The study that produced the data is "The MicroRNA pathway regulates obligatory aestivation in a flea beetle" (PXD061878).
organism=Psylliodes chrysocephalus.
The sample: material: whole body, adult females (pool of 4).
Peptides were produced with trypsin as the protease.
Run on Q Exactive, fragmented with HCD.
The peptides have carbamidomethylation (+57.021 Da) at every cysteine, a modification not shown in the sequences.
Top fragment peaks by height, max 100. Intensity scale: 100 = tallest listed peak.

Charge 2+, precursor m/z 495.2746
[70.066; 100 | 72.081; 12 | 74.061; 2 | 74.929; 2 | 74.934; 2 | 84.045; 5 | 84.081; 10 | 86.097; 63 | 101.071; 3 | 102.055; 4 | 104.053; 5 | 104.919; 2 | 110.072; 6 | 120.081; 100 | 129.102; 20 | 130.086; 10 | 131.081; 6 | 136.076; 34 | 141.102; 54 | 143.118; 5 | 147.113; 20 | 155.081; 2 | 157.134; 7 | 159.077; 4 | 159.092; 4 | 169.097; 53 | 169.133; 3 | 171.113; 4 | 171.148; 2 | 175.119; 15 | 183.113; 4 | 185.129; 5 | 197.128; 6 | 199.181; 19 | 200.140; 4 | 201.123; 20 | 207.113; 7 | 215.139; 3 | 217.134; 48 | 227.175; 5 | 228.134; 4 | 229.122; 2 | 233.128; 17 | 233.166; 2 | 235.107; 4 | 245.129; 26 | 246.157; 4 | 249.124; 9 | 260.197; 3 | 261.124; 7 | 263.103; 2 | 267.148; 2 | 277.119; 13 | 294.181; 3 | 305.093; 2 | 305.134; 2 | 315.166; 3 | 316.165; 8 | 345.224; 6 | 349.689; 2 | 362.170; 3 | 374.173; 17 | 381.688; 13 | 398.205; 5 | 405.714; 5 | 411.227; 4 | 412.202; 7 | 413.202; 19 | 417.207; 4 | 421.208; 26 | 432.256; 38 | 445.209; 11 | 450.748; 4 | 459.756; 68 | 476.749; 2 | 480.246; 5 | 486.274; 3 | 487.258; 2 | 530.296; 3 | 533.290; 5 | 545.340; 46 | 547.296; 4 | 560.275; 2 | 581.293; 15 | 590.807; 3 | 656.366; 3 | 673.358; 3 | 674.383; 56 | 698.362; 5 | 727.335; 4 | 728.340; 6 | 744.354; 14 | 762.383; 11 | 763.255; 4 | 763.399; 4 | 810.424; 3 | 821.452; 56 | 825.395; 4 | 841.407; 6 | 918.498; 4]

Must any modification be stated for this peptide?
Modifications to report: none.

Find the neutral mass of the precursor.
(m/z − 1.00728) × 2 = 988.535 Da.

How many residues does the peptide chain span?
Length: 9 residues.

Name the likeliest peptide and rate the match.
APFEISVAR [99%]

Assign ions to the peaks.
175.119 = y1 | 246.157 = y2 | 345.224 = y3 | 432.256 = y4 | 545.340 = y5 | 674.383 = y6 | 821.452 = y7 | 411.227 = y7^2 | 918.498 = y8 | 459.756 = y8^2 | 169.097 = b2 | 316.165 = b3 | 445.209 = b4 | 656.366 = y6-18 | 450.748 = y8-18^2 | 141.102 = a2 | 486.274 = precursor-18^2 | 143.118 = internal-VA-28 | 171.113 = internal-VA | 183.113 = internal-IS-18 | 201.123 = internal-IS | 217.134 = internal-PF-28 | 245.129 = internal-PF | 249.124 = internal-FE-28 | 277.119 = internal-FE | 374.173 = internal-PFE | 487.258 = internal-PFEI | 673.358 = internal-PFEISV | 70.066 = immonium P | 72.081 = immonium V | 84.045 = immonium E-18 | 86.097 = immonium L/I | 102.055 = immonium E | 120.081 = immonium F

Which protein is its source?
Aminopeptidase (PSYICH_LOCUS3205, A0A9P0G6J7), residues 322 to 330.

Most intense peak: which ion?
Identity of m/z 120.081: immonium F - the immonium ion of phenylalanine.

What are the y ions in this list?
y1, y2, y3, y4, y5, y6, y7 and y8.

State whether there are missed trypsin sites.
No missed cleavages.